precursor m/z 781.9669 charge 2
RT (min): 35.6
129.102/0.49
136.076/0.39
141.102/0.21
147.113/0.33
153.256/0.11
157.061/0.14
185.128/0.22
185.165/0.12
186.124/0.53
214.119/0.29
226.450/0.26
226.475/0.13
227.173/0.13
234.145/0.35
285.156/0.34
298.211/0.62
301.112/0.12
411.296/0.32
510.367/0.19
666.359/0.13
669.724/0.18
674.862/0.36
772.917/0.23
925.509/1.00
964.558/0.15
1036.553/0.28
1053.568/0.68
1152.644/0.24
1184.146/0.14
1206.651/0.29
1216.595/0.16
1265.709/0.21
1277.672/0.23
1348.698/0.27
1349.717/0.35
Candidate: ALILVQPEDRPALK (strong)
Chemical formula: C71H123N19O20
Error: +0.0 ppm
Backbone bonds with an ion: 6 of 13
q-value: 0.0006
Precursor neutral mass: 1561.919 Da
Stretches of unproven order: A1-L2, P7-L13
What each peak is: 129.102 (y1-H2O) | 147.113 (y1) | 185.128 (b2) | 298.211 (b3) | 411.296 (b4) | 510.367 (b5) | 925.509 (y8) | 1036.553 (y9-NH3) | 1053.568 (y9) | 1152.644 (y10) | 1265.709 (y11)

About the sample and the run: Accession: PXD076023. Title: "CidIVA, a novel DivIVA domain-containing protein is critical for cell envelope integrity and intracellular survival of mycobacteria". Sample details: organism: Mycobacterium smegmatis; material: cell lysate immunoprecipitate; treatment: anti-FLAG pull-down; time: 12 h growth. Digestion of the proteins employed trypsin. The fragmentation method was HCD, and the measurements were made on orbitrap.